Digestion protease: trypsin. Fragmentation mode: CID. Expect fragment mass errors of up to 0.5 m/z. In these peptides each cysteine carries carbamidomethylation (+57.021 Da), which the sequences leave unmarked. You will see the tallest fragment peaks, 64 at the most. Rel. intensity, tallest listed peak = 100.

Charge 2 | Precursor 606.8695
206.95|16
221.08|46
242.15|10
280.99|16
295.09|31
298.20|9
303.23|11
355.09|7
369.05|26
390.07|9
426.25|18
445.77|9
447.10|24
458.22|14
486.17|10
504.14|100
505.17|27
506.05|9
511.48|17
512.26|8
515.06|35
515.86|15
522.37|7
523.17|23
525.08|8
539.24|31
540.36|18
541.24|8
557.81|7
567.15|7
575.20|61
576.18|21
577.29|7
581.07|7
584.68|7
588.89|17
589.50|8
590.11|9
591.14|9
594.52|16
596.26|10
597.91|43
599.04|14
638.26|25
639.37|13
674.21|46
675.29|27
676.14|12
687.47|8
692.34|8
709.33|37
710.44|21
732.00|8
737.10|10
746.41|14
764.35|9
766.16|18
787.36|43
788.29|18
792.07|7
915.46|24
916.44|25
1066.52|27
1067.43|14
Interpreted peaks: y(3)+ 303.23, y(4)+ 390.07, y(5)+ 447.10, y(6)+ 504.14, y(7)+ 575.20, y(8)+ 674.21, y(9)+ 787.36, y(10)+ 915.46, y(10)++ 458.22, y(11)++ 515.06, b(3)+ 298.20, b(4)+ 426.25, b(5)+ 539.24, b(6)+ 638.26, b(7)+ 709.33, b(12)+ 1066.52, y(6)-H2O+ 486.17, b(5)-NH3+ 522.37, b(7)-NH3+ 692.34, parent-H2O++ 597.91, y(6)+ isotope 505.17, y(7)+ isotope 576.18, b(6)+ isotope 639.37, b(7)+ isotope 710.44, y(9)+ isotope 788.29, b(12)+ isotope 1067.43
Assignment: LAIQLVAGGSGVK, probability 0.99
Modifications: none
Share of listed intensity explained: 57%
Backbone bonds with an ion: 10 of 12
Neutral mass: 1211.724 Da